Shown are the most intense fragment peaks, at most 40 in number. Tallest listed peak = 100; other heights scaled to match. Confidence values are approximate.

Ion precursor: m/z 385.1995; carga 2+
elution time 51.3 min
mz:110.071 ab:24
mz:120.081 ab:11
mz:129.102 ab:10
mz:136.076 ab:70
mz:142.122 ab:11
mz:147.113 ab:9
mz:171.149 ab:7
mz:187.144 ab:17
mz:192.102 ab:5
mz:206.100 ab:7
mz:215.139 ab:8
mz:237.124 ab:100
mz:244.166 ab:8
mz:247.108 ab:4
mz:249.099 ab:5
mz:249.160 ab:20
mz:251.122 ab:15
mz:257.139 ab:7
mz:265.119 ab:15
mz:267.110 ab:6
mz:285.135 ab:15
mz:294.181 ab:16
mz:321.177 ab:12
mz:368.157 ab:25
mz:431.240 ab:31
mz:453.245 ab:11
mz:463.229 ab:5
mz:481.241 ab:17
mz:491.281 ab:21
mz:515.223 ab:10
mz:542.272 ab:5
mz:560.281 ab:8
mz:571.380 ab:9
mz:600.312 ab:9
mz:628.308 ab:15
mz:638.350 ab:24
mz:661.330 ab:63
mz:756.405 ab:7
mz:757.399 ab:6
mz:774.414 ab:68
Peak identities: y1 +K 147.113 | y3 +SS 321.177 | y5 +GI 491.281 | y6 +F 638.350 | y1-H2O 129.102 | a2 251.122 | imm(F) 120.081
Candidates, best first:
* MFGISSK, probable, 90%
Elemental formula: C34H56N8O10S; Error: +0.6 ppm; Share of listed intensity explained: 14%; Backbone bonds with an ion: 4 of 6; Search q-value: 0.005; Observed mass: 768.384 Da
Probable second peptide in the scan: ITYLTEHFK [z=3] - b2 215.139 | y2 294.181 | y3 431.240 | y4 560.281 | y5 661.330 | y6 774.414

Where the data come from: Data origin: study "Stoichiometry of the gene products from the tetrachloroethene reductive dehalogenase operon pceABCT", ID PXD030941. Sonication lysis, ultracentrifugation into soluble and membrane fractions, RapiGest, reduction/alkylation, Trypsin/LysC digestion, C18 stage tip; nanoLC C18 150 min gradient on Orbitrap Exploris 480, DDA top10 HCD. The peptides come from proteins digested with trypsin. Tandem mass spectra were obtained on Orbitrap Exploris 480.